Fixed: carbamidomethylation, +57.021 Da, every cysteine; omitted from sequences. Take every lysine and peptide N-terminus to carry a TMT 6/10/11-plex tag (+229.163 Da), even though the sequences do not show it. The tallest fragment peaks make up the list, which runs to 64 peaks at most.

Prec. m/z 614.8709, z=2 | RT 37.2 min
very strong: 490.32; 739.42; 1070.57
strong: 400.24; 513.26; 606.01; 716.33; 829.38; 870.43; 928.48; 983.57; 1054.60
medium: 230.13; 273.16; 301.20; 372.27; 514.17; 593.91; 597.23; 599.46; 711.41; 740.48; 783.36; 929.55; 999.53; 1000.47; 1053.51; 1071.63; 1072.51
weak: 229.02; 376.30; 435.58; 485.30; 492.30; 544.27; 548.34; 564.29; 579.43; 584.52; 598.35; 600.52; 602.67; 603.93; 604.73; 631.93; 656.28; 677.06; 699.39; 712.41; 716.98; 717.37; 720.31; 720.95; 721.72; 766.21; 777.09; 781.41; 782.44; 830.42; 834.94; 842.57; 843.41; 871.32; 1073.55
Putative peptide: AVLPEMIAR (99%)
Mods: only the fixed ones; Molecular formula: C52[13C]4H98N13[15N]O14S; Bonds covered: 7 of 8; Protein: Oxidoreductase UcpA (ucpA, Q8XBJ4); Residues: 123-131; Organism: Escherichia coli; Measured neutral mass: 1227.727 Da
Marked peaks: y2-NH3 229.02 | a1 273.16 | b1 301.20 | a2 372.27 | b2 400.24 | a3 485.30 | y4 490.32 | b3 513.26 | b3 isotope 514.17 | precursor-H2O++ 606.01 | y6-NH3 699.39 | a5 711.41 | y6 716.33 | b5 739.42 | b5 isotope 740.48 | y7 829.38 | y7 isotope 830.42 | b6 870.43 | b6 isotope 871.32 | y8 928.48 | y8 isotope 929.55 | b7 983.57 | b8 1054.60

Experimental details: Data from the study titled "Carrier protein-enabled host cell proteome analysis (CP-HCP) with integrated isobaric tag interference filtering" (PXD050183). Sample source (organism): Escherichia coli. Sample details: strain: DH5-alpha; material: cell lysate digest; medium: LB broth. Digestion enzyme: trypsin. Acquisition details: instrument Orbitrap Fusion, fragmentation CID. Fragments were measured at unit resolution, so match them within 0.5 m/z.